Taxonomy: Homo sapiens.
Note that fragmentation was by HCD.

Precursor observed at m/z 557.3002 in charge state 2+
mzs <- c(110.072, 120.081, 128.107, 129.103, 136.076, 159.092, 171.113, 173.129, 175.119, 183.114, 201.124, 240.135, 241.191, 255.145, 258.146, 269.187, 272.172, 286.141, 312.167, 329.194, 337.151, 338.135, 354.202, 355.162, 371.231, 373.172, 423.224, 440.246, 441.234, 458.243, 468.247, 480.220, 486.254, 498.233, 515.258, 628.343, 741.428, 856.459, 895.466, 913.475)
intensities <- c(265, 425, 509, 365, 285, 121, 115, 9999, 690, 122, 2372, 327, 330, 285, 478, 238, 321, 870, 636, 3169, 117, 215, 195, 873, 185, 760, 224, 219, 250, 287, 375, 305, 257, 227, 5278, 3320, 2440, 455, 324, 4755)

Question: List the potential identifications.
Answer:
1. SLGDLLGEGPR	99%

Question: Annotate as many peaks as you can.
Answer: 173.129 is a2; 515.258 is y5; 913.475 is y9; 628.343 is y6; 329.194 is y3; 741.428 is y7; 201.124 is b2; 355.162 is b4-H2O; 286.141 is LGD internal; 373.172 is b4; 175.119 is y1; 312.167 is y3-NH3; 258.146 is b3; 856.459 is y8; 468.247 is b5-H2O; 240.135 is b3-H2O; 895.466 is y9-H2O; 272.172 is y2; 255.145 is y2-NH3; 486.254 is b5; 498.233 is y5-NH3; 183.114 is b2-H2O; 171.113 is LG internal

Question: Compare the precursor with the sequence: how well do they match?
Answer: The error is +2.9 ppm relative to the theoretical m/z of 557.2986.

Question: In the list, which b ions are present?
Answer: b2, b3, b4 and b5.

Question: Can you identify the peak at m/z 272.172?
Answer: Peak at m/z 272.172, assigned y2: the last 2 residues (PR), charge 1+.